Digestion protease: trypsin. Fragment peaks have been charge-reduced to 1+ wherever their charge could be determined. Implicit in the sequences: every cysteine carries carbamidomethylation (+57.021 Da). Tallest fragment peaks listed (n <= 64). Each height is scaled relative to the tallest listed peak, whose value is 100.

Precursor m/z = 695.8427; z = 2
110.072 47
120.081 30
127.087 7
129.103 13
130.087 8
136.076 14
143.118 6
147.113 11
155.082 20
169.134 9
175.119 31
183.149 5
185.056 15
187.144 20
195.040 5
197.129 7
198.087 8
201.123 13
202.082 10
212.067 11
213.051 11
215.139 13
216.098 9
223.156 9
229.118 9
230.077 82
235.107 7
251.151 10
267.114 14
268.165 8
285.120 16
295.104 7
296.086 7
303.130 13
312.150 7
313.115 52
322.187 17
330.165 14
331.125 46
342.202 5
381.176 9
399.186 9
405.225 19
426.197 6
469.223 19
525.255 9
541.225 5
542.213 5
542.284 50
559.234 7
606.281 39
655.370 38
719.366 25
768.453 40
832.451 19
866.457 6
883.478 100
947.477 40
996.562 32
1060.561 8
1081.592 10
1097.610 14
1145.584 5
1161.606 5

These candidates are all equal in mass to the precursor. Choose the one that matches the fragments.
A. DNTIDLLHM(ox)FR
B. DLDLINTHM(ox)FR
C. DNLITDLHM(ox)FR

DNTIDLLHM(ox)FR, option A.

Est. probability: 99%
Ion assignments:
110.072 → imm H
120.081 → imm F
175.119 → y1
187.144 → internal-TI-CO
197.129 → internal-TI-H2O
198.087 → internal-NT-H2O
201.123 → internal-ID-CO
202.082 → a2
212.067 → b2-H2O
213.051 → b2-NH3
215.139 → internal-TI
216.098 → internal-NT
223.156 → internal-LH-CO
229.118 → internal-ID
230.077 → b2
251.151 → internal-LH
303.130 → a3
313.115 → b3-H2O
322.187 → y2
330.165 → internal-TID
331.125 → b3
342.202 → internal-IDL
405.225 → y3-CH4SO
426.197 → b4-H2O
469.223 → y3
541.225 → b5-H2O
542.213 → b5-NH3
542.284 → y4-CH4SO
559.234 → b5
606.281 → y4
655.370 → y5-CH4SO
719.366 → y5
768.453 → y6-CH4SO
832.451 → y6
883.478 → y7-CH4SO
947.477 → y7
996.562 → y8-CH4SO
1060.561 → y8
1097.610 → y9-CH4SO
1161.606 → y9